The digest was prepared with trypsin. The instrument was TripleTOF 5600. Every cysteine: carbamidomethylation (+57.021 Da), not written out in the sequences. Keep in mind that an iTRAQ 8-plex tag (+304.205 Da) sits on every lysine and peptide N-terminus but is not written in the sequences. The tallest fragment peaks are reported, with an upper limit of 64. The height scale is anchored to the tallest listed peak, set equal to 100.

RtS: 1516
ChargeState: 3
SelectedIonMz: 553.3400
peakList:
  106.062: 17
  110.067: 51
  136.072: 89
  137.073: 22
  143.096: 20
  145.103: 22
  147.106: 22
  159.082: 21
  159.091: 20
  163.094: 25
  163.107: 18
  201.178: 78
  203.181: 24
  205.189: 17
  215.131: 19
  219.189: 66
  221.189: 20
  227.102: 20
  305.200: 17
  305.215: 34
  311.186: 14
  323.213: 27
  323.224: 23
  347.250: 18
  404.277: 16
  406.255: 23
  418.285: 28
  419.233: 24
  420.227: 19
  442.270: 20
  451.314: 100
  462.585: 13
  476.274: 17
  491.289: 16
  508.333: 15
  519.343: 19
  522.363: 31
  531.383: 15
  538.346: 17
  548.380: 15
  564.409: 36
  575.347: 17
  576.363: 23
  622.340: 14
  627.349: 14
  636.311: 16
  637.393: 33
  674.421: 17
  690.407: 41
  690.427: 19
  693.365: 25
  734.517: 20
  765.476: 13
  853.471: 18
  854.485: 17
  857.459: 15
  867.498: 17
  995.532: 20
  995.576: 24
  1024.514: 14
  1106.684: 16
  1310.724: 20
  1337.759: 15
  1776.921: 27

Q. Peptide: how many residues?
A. Number of residues: 10.

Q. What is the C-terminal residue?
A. Lysine, K.

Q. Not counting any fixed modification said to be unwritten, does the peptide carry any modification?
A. Nope.

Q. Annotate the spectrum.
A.
451.314 y1 +K
564.409 y2 +L
734.517 y4 +AV
406.255 b1 +T
519.343 b2 +I
576.363 b3 +G
690.407 b4 +N
853.471 b5 +Y
995.532 b7 +AA
548.380 a3

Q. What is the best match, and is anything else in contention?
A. TIGNYAAVLK (confidence 99%)

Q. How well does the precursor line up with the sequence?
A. The calculated m/z comes out at 553.3414, for an error of -2.6 ppm.

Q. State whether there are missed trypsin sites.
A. No missed sites.